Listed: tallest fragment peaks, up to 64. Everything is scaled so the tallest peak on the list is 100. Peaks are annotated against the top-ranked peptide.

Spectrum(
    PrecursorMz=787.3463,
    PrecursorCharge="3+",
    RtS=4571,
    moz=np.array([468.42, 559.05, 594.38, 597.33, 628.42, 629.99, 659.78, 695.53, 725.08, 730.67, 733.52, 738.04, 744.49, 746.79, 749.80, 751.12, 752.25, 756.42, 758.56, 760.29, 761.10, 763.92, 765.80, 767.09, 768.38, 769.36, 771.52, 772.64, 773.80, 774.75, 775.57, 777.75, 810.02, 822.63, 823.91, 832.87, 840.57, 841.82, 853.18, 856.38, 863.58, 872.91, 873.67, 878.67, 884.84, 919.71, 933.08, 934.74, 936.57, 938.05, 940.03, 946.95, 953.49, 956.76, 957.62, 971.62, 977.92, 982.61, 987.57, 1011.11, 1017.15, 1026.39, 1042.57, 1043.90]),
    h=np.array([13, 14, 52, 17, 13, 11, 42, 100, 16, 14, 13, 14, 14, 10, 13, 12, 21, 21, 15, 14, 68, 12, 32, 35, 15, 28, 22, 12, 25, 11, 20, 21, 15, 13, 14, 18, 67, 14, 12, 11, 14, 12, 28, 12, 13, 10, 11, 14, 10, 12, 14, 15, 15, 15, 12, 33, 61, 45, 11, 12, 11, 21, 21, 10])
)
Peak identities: 468.42 y4; 597.33 y5; 840.57 y8; 971.62 y9; 1042.57 y10; 628.42 b6; 856.38 b8; 987.57 b9; 559.05 b10 2+; 594.38 b11 2+; 659.78 b12 2+; 695.53 b13 2+; 761.10 b14 2+; 832.87 b16 2+; 946.95 b18 2+; 982.61 b19 2+
Interpretation: (cam)-ASSHSTDLMEAMAMGSVEASYK (confidence 0.35); ASSH(cam)STDLMEAMAMGSVEASYK (confidence 0.25); ASSHSTD(cam)LMEAMAMGSVEASYK (confidence 0.05); anything else (confidence 0.35)
Positional isomers that this scan does not fully resolve.
Measured neutral mass: 2359.017 Da

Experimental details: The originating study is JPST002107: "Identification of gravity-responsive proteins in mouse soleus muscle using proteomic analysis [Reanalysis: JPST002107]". Material from Mus musculus was analysed. Proteins were cut into peptides with trypsin. How were the spectra acquired? On LTQ Orbitrap Elite, using CID. The fragment scans are low resolution (about ±0.5 m/z).